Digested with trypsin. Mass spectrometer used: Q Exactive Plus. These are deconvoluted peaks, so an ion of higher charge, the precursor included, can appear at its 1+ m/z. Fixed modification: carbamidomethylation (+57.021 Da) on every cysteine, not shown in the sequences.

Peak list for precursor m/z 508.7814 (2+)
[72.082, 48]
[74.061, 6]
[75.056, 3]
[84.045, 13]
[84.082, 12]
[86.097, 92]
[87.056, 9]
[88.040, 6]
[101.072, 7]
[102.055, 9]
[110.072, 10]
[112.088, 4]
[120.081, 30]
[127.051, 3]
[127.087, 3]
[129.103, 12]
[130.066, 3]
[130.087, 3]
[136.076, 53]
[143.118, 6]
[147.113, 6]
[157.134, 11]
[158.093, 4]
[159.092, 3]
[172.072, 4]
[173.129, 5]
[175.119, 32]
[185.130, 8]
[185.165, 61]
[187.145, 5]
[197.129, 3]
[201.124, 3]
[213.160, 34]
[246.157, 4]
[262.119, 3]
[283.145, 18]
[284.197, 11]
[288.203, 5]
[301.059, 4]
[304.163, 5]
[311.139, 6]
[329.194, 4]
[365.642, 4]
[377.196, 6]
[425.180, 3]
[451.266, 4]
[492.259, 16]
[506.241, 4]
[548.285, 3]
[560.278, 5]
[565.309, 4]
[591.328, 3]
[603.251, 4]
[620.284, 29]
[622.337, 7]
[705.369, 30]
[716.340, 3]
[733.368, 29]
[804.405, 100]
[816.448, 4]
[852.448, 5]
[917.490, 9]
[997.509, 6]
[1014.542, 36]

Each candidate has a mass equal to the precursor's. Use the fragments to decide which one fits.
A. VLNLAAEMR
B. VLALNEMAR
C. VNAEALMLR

B; VLALNEMAR. Matches (b and y ions) = 5 for A, 10 for B and 3 for C.

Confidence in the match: 0.99
Assignments: 72.082 imm(V), 84.045 imm(E-H2O), 86.097 imm(L/I), 87.056 imm(N), 102.055 imm(E), 112.088 imm(R-NH3), 157.134 int LA-CO, 158.093 y1-NH3, 175.119 y1, 185.130 int LA, 185.165 a2, 213.160 b2, 246.157 y2, 284.197 b3, 377.196 y3, 506.241 y4, 603.251 y5-NH3, 620.284 y5, 716.340 y6-NH3, 733.368 y6, 804.405 y7, 917.490 y8